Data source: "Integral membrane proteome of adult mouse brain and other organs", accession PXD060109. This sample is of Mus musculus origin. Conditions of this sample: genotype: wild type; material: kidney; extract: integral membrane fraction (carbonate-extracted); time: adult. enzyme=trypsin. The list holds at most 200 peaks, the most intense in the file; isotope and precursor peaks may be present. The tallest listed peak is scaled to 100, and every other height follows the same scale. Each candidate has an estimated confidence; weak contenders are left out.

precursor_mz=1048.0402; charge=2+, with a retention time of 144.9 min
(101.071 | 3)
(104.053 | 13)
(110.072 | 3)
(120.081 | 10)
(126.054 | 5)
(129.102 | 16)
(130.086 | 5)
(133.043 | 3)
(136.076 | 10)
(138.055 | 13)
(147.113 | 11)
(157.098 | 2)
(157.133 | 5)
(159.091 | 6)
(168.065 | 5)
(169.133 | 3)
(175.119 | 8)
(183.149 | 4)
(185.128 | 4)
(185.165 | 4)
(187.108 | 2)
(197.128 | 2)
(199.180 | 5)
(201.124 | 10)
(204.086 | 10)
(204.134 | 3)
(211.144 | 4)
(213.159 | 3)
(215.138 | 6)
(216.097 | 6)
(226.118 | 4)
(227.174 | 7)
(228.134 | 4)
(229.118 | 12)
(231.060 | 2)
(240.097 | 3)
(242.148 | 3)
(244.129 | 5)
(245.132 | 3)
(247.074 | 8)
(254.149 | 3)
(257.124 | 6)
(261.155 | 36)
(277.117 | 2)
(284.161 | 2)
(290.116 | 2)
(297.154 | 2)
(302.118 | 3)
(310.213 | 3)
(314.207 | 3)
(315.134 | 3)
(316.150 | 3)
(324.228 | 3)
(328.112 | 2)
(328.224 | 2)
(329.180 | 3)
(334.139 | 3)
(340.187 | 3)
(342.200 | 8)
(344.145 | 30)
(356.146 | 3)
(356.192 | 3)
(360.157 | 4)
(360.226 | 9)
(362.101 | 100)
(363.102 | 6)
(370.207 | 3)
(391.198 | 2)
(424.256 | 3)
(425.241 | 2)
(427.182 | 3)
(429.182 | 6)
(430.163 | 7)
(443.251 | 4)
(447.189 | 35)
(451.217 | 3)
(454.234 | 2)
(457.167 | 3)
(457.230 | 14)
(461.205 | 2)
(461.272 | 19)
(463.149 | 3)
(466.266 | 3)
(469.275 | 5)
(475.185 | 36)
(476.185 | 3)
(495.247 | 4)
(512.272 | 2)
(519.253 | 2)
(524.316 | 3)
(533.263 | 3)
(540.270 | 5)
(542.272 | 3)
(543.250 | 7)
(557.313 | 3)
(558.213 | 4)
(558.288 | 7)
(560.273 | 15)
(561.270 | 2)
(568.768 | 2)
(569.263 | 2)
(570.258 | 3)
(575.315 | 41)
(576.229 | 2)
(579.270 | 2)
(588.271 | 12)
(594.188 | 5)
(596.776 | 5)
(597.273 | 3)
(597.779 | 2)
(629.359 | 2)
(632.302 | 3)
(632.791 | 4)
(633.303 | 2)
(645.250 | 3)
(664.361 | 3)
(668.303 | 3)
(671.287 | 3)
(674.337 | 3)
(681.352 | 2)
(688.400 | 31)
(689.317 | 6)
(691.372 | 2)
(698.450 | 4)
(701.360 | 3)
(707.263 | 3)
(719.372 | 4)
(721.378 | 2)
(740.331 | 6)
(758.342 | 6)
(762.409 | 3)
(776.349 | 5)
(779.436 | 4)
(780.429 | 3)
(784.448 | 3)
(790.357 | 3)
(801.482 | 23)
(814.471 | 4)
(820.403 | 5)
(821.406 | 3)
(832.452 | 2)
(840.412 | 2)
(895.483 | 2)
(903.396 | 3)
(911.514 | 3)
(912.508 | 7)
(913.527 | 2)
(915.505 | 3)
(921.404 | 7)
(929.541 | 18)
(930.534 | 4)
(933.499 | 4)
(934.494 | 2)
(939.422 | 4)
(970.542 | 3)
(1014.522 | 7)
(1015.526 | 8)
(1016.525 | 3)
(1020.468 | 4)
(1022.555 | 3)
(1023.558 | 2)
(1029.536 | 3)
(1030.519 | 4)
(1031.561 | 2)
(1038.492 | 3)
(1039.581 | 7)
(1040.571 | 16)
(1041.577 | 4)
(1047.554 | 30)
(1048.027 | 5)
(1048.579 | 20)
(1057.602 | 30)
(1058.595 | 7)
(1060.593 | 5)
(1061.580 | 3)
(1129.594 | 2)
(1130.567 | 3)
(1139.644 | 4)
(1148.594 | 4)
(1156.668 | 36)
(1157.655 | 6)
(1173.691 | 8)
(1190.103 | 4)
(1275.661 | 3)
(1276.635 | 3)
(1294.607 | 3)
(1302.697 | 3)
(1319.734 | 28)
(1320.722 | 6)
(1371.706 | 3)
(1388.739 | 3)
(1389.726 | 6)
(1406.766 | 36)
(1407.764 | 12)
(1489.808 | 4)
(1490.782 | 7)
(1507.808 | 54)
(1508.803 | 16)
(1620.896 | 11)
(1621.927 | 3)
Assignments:
m/z 147.113: y1 +K
m/z 261.155: y2 +N
m/z 360.226: y3 +V
m/z 461.272: y4 +T
m/z 575.315: y5 +N
m/z 688.400: y6 +L
m/z 801.482: y7 +L
m/z 929.541: y8 +Q
m/z 1057.602: y9 +Q
m/z 1156.668: y10 +V
m/z 1319.734: y11 +Y
m/z 1406.766: y12 +S
m/z 1507.808: y13 +T
m/z 1620.896: y14 +L
m/z 247.074: b2 +MD
m/z 362.101: b3 +D
m/z 475.185: b4 +L
m/z 588.271: b5 +L
m/z 689.317: b6 +T
m/z 776.349: b7 +S
m/z 939.422: b8 +Y
m/z 1294.607: b11 +VQQ
m/z 129.102: y1-H2O
m/z 130.086: y1-NH3
m/z 244.129: y2-NH3
m/z 558.288: y5-NH3
m/z 784.448: y7-NH3
m/z 912.508: y8-NH3
m/z 1039.581: y9-H2O
m/z 1040.571: y9-NH3
m/z 1139.644: y10-NH3
m/z 1302.697: y11-NH3
m/z 1389.726: y12-NH3
m/z 1489.808: y13-H2O
m/z 1490.782: y13-NH3
m/z 570.258: b5-H2O
m/z 758.342: b7-H2O
m/z 921.404: b8-H2O
m/z 1020.468: b9-H2O
m/z 447.189: a4
m/z 560.273: a5
m/z 197.128: int(LT-H2O)
m/z 199.180: int(LL-CO)
m/z 201.124: int(TV)
m/z 215.138: int(LT)
m/z 216.097: int(NT)
m/z 227.174: int(LL)
m/z 228.134: int(VQ)
m/z 229.118: int(DL)
m/z 231.060: int(DD)
m/z 242.148: int(QL)
m/z 257.124: int(QQ)
m/z 310.213: int(LLT-H2O)
m/z 328.224: int(LLT)
m/z 329.180: int(LNT)
m/z 342.200: int(DLL)
m/z 344.145: int(DDL)
m/z 356.192: int(VQQ)
m/z 370.207: int(QQL)
m/z 391.198: int(YVQ)
m/z 443.251: int(DLLT)
m/z 451.217: int(TSYV)
m/z 457.230: int(DDLL)
m/z 469.275: int(VQQL)
m/z 519.253: int(YVQQ)
m/z 101.071: immonium Q
m/z 104.053: immonium M
m/z 136.076: immonium Y
m/z 363.102: b3 M+1
m/z 476.185: b4 M+1
m/z 1041.577: y9-NH3 M+1
m/z 1407.764: y12 M+1
m/z 1508.803: y13 M+1
Hits:
  MDDLLTSYVQQLLNTVNK - 99%
PTMs: none
Elemental formula: C91H151N23O31S
Monoisotopic mass: 2094.0667 Da
Precursor mass error: -0.4 ppm
Explained intensity: 65%
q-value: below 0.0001
Source protein: Unconventional myosin-VIIb (Myo7b, Q99MZ6)
Neutral mass: 2094.066 Da